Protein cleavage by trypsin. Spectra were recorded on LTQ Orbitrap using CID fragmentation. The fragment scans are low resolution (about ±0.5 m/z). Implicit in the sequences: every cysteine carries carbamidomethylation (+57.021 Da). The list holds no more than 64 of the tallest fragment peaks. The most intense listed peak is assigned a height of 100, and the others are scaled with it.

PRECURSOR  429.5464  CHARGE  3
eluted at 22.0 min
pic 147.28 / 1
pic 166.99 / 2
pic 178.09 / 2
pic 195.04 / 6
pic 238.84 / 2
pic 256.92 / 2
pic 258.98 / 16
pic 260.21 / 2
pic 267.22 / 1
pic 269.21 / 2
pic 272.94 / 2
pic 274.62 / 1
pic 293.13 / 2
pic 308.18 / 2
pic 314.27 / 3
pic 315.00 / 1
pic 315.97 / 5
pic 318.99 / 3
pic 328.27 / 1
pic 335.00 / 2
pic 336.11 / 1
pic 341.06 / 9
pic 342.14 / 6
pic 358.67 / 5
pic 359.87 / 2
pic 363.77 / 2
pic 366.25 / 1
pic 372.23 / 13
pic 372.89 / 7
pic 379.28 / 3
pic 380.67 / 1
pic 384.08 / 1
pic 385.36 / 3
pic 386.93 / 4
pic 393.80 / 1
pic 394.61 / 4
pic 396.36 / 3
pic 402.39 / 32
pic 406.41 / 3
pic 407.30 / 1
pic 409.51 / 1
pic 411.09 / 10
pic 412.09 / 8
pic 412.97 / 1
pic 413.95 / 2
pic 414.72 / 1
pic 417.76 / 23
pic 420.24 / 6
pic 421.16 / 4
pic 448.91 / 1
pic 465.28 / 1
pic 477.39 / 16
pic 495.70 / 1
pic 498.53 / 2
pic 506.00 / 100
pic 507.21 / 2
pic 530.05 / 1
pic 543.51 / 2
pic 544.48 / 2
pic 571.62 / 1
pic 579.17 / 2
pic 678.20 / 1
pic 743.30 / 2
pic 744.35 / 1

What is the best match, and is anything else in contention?
EM(ox)GPLGAAYPHK, 0.99

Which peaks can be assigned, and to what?
506.00 y10(2+), 477.39 y9(2+), 258.98 b2-H2O, 372.23 y7(2+) or b8(2+)

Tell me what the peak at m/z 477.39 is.
At m/z 477.39: y9(2+), corresponding to the last 9 residues (PLGAAYPHK), charge 2+.

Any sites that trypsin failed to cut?
No, none.

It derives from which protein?
Lysine--tRNA ligase (Tb08.29O9.340, Q580G3), residues 73 to 84.

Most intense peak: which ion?
At m/z 506.00 the ion is y10(2+), which denotes the last 10 residues (GPLGAAYPHK), charge 2+.